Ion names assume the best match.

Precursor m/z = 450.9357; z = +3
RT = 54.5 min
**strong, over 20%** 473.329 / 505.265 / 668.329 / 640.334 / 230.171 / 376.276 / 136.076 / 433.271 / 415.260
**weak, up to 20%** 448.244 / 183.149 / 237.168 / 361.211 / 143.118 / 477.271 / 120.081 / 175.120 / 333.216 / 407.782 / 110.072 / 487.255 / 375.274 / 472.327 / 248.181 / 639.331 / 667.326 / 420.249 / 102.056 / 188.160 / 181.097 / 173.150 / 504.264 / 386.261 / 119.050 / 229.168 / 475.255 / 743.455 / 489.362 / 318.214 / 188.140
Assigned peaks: 136.076 [imm. Y] | 230.171 [tag ion] | 237.168 [y(2)(2+)] | 333.216 [a(1)] | 361.211 [b(1)] | 376.276 [y(1)] | 415.260 [y(5)-NH3(2+)] | 420.249 [a(2)] | 448.244 [b(2)] | 473.329 [y(2)] | 477.271 [a(3)] | 487.255 [b(3)-H2O] | 505.265 [b(3)] | 640.334 [a(4)] | 668.329 [b(4)]
Likeliest peptide: [+229.1629]-MSGYPLPK[+229.1629]
Conf.: high, 98%
Intensity explained: 83%
Bond coverage: 6 of 7
Protein match: Titin (Ttn, A2ASS6)
Position in protein: 1316-1323
Neutral mass: 1349.785 Da
Order not fixed by the main ion series: P5-L6

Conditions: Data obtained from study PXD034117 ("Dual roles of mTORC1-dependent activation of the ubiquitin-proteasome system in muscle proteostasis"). Sample species: Mus musculus. Sample details: material: skeletal muscle. Proteins were subjected to digestion with trypsin. Spectra were acquired on Q Exactive HF.